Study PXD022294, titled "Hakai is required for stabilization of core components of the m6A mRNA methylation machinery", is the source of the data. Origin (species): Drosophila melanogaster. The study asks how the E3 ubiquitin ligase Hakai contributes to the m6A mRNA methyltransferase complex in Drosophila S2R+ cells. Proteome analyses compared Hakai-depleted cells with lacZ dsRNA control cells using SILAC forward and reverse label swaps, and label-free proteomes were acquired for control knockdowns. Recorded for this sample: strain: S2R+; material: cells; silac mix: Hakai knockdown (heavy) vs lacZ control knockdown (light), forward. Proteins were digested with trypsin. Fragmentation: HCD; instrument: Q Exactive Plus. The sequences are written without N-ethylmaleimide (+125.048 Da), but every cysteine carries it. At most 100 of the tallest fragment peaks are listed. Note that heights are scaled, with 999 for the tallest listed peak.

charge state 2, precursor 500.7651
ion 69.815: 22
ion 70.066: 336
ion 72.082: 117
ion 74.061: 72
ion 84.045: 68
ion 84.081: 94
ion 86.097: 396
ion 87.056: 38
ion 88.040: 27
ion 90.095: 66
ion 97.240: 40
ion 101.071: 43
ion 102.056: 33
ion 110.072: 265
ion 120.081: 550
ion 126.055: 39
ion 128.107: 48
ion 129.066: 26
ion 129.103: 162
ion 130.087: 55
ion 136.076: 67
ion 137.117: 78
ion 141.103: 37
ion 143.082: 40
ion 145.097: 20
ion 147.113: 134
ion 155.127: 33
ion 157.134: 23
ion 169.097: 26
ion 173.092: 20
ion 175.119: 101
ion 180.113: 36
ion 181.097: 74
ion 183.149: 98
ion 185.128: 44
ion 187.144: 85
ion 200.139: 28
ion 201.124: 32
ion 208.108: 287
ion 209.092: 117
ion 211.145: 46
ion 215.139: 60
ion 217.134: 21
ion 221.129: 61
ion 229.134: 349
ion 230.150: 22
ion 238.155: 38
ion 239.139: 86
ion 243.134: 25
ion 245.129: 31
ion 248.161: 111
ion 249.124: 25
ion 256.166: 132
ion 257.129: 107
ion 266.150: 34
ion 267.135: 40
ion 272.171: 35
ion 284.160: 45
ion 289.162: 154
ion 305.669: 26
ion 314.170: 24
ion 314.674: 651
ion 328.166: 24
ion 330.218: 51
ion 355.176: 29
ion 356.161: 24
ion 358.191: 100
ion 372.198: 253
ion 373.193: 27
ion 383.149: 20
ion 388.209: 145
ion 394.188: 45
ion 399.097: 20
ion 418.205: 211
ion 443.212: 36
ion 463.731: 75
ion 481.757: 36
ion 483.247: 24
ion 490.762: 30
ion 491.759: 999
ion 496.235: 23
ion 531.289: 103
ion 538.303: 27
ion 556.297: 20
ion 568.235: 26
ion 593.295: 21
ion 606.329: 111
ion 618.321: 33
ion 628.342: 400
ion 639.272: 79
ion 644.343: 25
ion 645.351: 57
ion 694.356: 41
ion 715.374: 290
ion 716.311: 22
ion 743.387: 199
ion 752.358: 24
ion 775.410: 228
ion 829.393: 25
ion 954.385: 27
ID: QPFPIENR (near certain)
Elemental formula: C45H69N13O13
Monoisotopic mass: 999.5138 Da
Intensity explained: 53%
Bonds covered: 6 of 7
Protein match: Nuclear protein localization protein 4 homolog (Npl4, Q9VBP9)
Protein's organism: Drosophila melanogaster
Precursor neutral mass: 999.516 Da
Stretches of unproven order: Q1-P2
Marked peaks:
immonium P	70.066
immonium E-H2O	84.045
immonium L/I	86.097
immonium N	87.056
a1	101.071
immonium E	102.056
immonium F	120.081
y1	175.119
internal PI-CO	183.149
b2-H2O	208.108
b2-NH3	209.092
internal PI	211.145
internal IE-CO	215.139
internal PF-CO	217.134
internal IE	243.134
internal PF	245.129
y4^2	266.150
y2	289.162
y5-H2O^2	305.669
y5^2	314.674
b3-H2O	355.176
b3-NH3	356.161
y6^2	388.209
y3	418.205
parent-H2O^2	491.759
y4	531.289
y5	628.342
b6-H2O	694.356
y6	775.410